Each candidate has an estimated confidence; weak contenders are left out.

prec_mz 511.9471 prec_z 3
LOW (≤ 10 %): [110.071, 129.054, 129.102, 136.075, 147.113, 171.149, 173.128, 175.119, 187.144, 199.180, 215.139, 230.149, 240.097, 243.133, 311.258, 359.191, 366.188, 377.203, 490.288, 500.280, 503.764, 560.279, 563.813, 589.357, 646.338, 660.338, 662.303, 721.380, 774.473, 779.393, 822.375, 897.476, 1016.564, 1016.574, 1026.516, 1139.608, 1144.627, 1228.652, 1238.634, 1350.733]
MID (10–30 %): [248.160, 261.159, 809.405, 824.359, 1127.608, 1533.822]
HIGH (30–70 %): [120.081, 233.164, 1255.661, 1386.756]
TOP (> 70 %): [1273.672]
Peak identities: [(147.11, "y1+ +K"), (248.16, "y2+ +T"), (377.20, "y3+ +E"), (490.29, "y4+ +L"), (589.36, "y5+ +V"), (774.47, "y6+ +K[Carbamidomethyl]"), (1016.57, "y8+ +QN"), (1144.63, "y9+ +Q"), (1273.67, "y10+ +E"), (1386.76, "y11+ +L"), (261.16, "b2+ +FL"), (129.10, "y1-H2O+"), (230.15, "y2-H2O+"), (359.19, "y3-H2O+"), (500.28, "y8-NH3++"), (1127.61, "y9-NH3+"), (563.81, "y9-H2O++"), (1255.66, "y10-H2O+"), (1139.61, "b9-H2O+"), (233.16, "a2+"), (1533.82, "prec+"), (215.14, "int(LE-CO)"), (243.13, "int(LE)"), (120.08, "imm F")]
Top hit: FLEQQNK[Carbamidomethyl]VLETK
ID confidence: very likely
Modified residues: carbamidomethylation on K7; Precursor mass error: -0.3 ppm; Order taken from the database: Q5-N6

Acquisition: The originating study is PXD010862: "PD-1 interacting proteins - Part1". Species of origin: Mus musculus. Sample conditions: material: CD4+ effector T cells; extract: Strep-Tactin affinity purification of PD-1 complexes. Peptides were generated by digestion with trypsin. The experiment used Orbitrap Fusion Lumos as its mass spectrometer. Note that fragments of known charge are reported as if singly charged.